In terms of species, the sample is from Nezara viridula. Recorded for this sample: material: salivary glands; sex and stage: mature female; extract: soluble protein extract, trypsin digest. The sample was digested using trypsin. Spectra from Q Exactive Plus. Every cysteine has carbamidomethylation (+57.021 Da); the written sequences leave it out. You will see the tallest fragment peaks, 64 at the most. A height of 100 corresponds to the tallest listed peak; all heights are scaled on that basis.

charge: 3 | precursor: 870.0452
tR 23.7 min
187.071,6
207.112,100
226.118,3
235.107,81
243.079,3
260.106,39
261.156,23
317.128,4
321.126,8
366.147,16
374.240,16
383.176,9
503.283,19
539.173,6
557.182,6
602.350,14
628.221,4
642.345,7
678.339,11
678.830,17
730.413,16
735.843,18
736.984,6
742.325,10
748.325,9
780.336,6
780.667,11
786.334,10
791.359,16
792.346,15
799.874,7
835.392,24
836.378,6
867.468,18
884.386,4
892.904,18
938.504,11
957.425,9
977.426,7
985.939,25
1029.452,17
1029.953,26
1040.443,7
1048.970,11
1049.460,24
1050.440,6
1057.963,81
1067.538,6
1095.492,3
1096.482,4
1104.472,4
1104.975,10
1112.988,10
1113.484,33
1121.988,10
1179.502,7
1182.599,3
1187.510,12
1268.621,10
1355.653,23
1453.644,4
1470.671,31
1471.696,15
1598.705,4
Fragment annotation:
mz,ion
261.156,y2+ +NK
374.240,y3+ +L
503.283,y4+ +E
602.350,y5+ +V
730.413,y6+ +Q
867.468,y7+ +H
938.504,y8+ +A
1067.538,y9+ +E
1268.621,y11+ +SN
1355.653,y12+ +S
1470.671,y13+ +N(deam)
735.843,y13++
799.874,y14++ +Q
835.392,y15++ +A
892.904,y16++ +D
957.425,y17++ +E
985.939,y18++ +G
1029.452,y19++ +S
1057.963,y20++ +G
1121.988,y21++ +Q
1187.510,y22++ +M
235.107,b2+ +SF
366.147,b3+ +M
1453.644,y13-NH3+
791.359,y14-NH3++
884.386,y16-NH3++
977.426,y18-NH3++
1049.460,y20-NH3++
1112.988,y21-H2O++
1113.484,y21-NH3++
207.112,a2+
187.071,GE internal
260.106,MQ internal
317.128,MQG internal
1029.953,y19++ isotope
Proposed sequence: SFMQGSGEDAQN(deam)SSNEAHQVELNK [99%]
Mods: deamidation on N12 | Molecular formula: C105H162N32O44S | Precursor error: -0.2 ppm | Intensity explained: 78% | Backbone bonds with an ion: 20 of 23 | Taxon: Nezara viridula | Precursor neutral mass: 2607.114 Da | Residues whose order the peaks leave open: S1-F2, S14-N15, N23-K24